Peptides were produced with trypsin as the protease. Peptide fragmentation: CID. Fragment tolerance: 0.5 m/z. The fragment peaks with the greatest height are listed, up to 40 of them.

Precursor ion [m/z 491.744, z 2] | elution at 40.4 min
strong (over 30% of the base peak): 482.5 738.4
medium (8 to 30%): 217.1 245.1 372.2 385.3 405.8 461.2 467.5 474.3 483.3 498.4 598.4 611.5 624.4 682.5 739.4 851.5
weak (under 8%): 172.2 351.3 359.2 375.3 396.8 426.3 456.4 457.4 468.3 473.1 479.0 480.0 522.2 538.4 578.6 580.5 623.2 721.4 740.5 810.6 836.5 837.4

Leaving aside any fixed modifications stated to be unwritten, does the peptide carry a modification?
No, none to report.

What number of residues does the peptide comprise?
7 residues long.

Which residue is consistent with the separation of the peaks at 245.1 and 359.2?
The interval measures 114.1 and matches asparagine (N), residue mass 114.0.

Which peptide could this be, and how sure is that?
* MLNYWQK - confident, 99%

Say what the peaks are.
y5 at 738.4, p-H2O²⁺ at 482.5, a2 at 217.1, y6 at 851.5, y4 at 624.4, b2 at 245.1, y5 isotope at 739.4, y3 at 461.2, b3 at 359.2, b6 at 836.5, b4 at 522.2, y6²⁺ at 426.3, y5-NH3 at 721.4, b6 isotope at 837.4

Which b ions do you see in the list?
b2, b3, b4 and b6.

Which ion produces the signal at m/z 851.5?
The peak at m/z 851.5 is the ion y6, which here means the last 6 residues (LNYWQK), charge 1+.

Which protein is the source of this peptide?
Uncharacterized protein (SAMN02745229_03920, A0A1M6FI93, Butyrivibrio fibrisolvens), residues 289 to 295.

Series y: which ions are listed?
y3, y4, y5 and y6.